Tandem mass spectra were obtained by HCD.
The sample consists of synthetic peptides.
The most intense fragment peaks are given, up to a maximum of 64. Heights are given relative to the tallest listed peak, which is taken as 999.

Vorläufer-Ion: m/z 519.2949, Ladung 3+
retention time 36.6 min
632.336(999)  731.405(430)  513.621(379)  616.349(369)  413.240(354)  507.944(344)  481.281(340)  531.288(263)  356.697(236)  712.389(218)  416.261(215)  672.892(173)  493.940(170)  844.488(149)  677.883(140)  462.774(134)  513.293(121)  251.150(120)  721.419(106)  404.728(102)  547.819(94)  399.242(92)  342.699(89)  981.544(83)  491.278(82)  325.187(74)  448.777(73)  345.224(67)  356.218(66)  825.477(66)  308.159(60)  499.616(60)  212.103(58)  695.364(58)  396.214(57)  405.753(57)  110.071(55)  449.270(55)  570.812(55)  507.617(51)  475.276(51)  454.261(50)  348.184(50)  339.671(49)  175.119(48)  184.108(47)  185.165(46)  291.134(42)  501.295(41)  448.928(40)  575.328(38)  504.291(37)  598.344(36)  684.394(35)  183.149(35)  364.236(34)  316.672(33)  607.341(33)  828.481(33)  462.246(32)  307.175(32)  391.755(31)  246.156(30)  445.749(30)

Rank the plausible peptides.
NPLHLHLVTDAVAR, probability 0.99

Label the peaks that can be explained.
- 175.119: y1
- 246.156: y2
- 345.224: y3
- 416.261: y4
- 531.288: y5
- 632.336: y6
- 316.672: y6^2+
- 731.405: y7
- 844.488: y8
- 981.544: y9
- 491.278: y9^2+
- 547.819: y10^2+
- 616.349: y11^2+
- 672.892: y12^2+
- 448.928: y12^3+
- 721.419: y13^2+
- 481.281: y13^3+
- 212.103: b2
- 325.187: b3
- 462.246: b4
- 575.328: b5
- 712.389: b6
- 356.697: b6^2+
- 825.477: b7
- 413.240: b7^2+
- 462.774: b8^2+
- 513.293: b9^2+
- 570.812: b10^2+
- 607.341: y11-H2O^2+
- 307.175: b3-H2O
- 308.159: b3-NH3
- 695.364: b6-NH3
- 348.184: b6-NH3^2+
- 404.728: b7-NH3^2+
- 454.261: b8-NH3^2+
- 504.291: b9-H2O^2+
- 184.108: a2
- 684.394: a6
- 513.621: p-NH3^3+
- 251.150: internal-LH
- 364.236: internal-LHL
- 501.295: internal-LHLH
- 598.344: internal-PLHLH
- 110.071: immonium H